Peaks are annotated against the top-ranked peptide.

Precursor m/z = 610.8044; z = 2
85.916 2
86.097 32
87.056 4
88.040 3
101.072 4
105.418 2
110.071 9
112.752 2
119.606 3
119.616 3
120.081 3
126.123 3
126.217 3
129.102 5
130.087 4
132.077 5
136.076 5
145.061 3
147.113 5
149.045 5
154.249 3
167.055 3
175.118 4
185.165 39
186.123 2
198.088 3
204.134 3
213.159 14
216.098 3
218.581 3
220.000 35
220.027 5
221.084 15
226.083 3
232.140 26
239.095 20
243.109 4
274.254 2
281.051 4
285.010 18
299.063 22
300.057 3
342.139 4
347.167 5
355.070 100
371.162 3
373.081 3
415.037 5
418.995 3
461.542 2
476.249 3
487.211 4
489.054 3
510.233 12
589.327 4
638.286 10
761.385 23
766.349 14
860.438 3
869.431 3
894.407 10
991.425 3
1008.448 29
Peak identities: 175.118 y1 +R | 232.140 y2 +G | 347.167 y3 +D | 510.233 y4 +Y | 638.286 y5 +Q | 766.349 y6 +Q | 894.407 y7 +Q | 1008.448 y8 +N | 213.159 b2 +LV | 991.425 y8-NH3 | 185.165 a2 | 86.097 imm L/I | 87.056 imm N | 88.040 imm D | 101.072 imm Q | 136.076 imm Y
First choice: LVNQQQYDGR
Reliability: very strong, 99%
Mods: none; Monoisotopic mass: 1219.5945 Da; Error: -0.2 ppm; Share of listed intensity explained: 37%; Backbone bonds with an ion: 8 of 9; From protein: GH22341p (Dmel\CG13603, Q9VCF1); Position in protein: 207-216; Neutral mass: 1219.594 Da; Residues whose order the peaks leave open: L1-V2

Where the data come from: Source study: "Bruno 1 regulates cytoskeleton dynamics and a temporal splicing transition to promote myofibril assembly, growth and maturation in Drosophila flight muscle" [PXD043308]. Material from Drosophila melanogaster was analysed. Digestion: trypsin. Spectra from Q Exactive HF, fragmentation method HCD.